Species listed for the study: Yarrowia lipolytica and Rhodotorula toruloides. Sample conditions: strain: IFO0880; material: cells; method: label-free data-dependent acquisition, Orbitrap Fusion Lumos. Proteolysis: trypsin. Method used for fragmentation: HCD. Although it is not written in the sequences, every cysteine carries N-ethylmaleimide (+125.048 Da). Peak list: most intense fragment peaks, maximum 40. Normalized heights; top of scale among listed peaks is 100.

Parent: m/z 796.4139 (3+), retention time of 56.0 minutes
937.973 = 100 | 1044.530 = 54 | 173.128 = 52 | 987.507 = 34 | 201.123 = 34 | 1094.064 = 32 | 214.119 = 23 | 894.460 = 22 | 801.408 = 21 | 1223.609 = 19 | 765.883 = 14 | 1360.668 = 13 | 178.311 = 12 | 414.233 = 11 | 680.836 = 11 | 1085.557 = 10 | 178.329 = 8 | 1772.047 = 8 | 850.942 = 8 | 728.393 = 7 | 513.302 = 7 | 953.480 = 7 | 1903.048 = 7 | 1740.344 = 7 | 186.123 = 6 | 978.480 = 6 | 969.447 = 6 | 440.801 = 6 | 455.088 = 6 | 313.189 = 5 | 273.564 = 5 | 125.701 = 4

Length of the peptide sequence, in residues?
Residues: 24.

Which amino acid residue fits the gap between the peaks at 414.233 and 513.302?
The spacing of 99.069 matches valine (V), whose residue mass is 99.068.

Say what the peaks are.
y9+ = 953.48, y12+ = 1223.61, y13+ = 1360.67, y13++ = 680.84, y15++ = 765.88, y16++ = 801.41, y17++ = 850.94, y18++ = 894.46, y19++ = 937.97, y20++ = 987.51, y21++ = 1044.53, y22++ = 1094.06, b2+ = 201.12, b4+ = 414.23, b5+ = 513.30, b22++ = 1085.56, a2+ = 173.13, int. VN-CO = 186.12, int. VN = 214.12, int. VNV = 313.19

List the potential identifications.
SIVNVSSVAGLHGNVGQTNYATAK - secure, 99%

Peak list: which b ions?
b2, b4, b5 and b22.